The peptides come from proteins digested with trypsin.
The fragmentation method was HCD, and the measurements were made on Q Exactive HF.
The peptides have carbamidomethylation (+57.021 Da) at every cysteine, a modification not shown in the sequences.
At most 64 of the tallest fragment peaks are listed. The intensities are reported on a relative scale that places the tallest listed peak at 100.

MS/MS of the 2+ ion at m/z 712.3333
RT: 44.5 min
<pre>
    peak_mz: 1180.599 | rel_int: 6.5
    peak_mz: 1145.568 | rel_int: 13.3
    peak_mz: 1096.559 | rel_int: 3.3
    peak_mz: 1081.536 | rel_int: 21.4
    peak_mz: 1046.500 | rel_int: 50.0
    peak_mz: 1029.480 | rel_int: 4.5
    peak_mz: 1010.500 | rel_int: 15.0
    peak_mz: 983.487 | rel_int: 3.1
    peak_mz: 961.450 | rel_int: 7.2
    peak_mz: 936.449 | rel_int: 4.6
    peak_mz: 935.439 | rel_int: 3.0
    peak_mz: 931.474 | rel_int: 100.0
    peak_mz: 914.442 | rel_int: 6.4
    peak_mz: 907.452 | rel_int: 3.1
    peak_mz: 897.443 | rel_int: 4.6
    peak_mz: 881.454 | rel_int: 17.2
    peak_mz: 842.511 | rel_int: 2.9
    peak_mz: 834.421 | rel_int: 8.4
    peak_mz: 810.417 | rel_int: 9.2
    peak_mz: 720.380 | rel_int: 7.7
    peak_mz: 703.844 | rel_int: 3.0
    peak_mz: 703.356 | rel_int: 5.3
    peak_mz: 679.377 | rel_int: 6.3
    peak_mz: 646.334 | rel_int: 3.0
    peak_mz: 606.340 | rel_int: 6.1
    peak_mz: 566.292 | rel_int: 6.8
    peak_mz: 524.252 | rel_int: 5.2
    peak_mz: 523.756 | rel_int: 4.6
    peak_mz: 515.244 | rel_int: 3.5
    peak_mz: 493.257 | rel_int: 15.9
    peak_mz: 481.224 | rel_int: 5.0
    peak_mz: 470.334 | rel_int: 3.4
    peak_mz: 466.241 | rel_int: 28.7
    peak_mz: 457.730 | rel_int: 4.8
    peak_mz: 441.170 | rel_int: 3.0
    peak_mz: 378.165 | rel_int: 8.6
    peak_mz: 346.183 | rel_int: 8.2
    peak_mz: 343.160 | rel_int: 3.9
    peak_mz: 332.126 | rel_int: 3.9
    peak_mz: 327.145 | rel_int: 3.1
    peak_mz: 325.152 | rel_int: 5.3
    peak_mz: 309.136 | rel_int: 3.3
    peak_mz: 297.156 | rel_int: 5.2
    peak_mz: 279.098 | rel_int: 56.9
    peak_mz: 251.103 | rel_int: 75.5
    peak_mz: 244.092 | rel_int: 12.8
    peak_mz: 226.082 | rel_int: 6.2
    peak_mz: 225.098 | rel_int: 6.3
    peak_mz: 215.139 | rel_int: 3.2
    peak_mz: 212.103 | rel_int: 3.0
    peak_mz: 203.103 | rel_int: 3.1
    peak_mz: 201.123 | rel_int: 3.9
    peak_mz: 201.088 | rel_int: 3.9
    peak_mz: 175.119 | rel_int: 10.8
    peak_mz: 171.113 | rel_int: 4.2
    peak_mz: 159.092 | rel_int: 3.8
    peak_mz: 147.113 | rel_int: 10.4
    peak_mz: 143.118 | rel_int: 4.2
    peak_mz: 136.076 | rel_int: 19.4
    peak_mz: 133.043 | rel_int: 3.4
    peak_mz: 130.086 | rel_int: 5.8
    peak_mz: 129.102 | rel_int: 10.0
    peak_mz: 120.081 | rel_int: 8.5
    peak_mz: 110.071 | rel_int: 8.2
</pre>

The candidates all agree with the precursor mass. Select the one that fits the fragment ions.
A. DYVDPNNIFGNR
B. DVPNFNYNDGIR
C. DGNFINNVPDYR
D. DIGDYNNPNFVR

A, namely DYVDPNNIFGNR. Ion types: b and y; matched: 13 for A, 1 for B, 1 for C and 1 for D.

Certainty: 0.99
Labelled peaks:
ion	m/z
immonium F	120.081
immonium Y	136.076
y1	175.119
PN internal	212.103
a2	251.103
b2	279.098
y3	346.183
b3	378.165
DPNN internal	441.170
y8-NH3(2+)	457.730
y8(2+)	466.241
y4	493.257
y9-NH3(2+)	515.244
y9(2+)	523.756
y5	606.340
y6-NH3	703.356
y6	720.380
y7	834.421
y8-NH3	914.442
y8	931.474
y9-NH3	1029.480
y9	1046.500
y10	1145.568
Likely interfering peptide: ENVAEAMIYVER/2 at m/z 712.35, with b2 244.092, b3 343.160, y4 566.292, y5 679.377, y6 810.417, y7 881.454, y8 1010.500, y9 1081.536, y10 1180.599